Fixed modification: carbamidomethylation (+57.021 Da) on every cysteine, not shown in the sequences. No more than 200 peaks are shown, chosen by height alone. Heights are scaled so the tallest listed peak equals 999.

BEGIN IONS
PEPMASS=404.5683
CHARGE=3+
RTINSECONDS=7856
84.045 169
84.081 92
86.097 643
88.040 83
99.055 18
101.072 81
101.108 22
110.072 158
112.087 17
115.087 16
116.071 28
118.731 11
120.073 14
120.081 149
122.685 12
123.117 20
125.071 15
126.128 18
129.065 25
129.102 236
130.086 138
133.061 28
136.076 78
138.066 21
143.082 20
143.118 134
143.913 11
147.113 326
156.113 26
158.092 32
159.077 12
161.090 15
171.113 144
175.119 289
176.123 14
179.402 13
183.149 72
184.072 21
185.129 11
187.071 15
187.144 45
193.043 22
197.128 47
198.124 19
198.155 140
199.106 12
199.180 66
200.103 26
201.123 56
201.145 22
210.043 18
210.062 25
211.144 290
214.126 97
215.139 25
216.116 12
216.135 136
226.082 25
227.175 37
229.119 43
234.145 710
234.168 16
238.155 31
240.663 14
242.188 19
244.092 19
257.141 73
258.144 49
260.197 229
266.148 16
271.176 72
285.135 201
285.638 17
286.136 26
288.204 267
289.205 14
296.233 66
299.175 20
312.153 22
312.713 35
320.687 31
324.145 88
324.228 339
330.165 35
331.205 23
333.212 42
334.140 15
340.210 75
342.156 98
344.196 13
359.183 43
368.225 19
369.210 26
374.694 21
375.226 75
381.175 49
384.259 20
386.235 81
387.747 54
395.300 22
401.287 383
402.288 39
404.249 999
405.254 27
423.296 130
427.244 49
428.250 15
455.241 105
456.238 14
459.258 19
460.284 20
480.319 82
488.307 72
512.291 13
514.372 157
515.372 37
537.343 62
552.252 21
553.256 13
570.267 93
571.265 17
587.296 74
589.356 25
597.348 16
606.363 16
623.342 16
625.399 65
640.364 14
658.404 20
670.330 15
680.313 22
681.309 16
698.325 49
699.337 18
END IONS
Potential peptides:
- HFGIDQLLLR (prob. 99%)
Mods: none
Error: +0.7 ppm
Matched intensity: 35%
Bonds covered: 8 of 9
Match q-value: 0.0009
Observed mass: 1210.683 Da
Annotation: 86.10: imm(L/I); 401.29: y3+; 175.12: y1+; 288.20: y2+; 285.14: b2+; 84.05: imm(Q-NH3); 110.07: imm(H); 514.37: y4+; 120.08: imm(F); 455.24: b4+; 342.16: b3+; 570.27: b5+; 324.15: b3-H2O+; 88.04: imm(D); 101.07: imm(Q); 257.14: a2+; 271.18: y2-NH3+; 625.40: y5-NH3+; 427.24: a4+; 698.33: b6+; 402.29: y3+ isotope; 515.37: y4+ isotope; 158.09: y1-NH3+; 286.14: b2+ isotope; 201.15: y3++; 680.31: b6-H2O+; 552.25: b5-H2O+; 384.26: y3-NH3+; 112.09: imm(R-NH3); 670.33: a6+; 428.25: a4+ isotope; 289.21: y2+ isotope; 176.12: y1+ isotope; 553.26: b5-H2O+ isotope

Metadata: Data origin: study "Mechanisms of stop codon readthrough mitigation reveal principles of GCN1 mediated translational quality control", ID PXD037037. The study covers Caenorhabditis elegans and Homo sapiens. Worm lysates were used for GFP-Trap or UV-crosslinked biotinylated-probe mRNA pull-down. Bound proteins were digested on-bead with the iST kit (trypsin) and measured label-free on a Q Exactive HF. Cleavage enzyme: trypsin. The peptide ions were fragmented by HCD; the mass spectrometer was Q Exactive HF.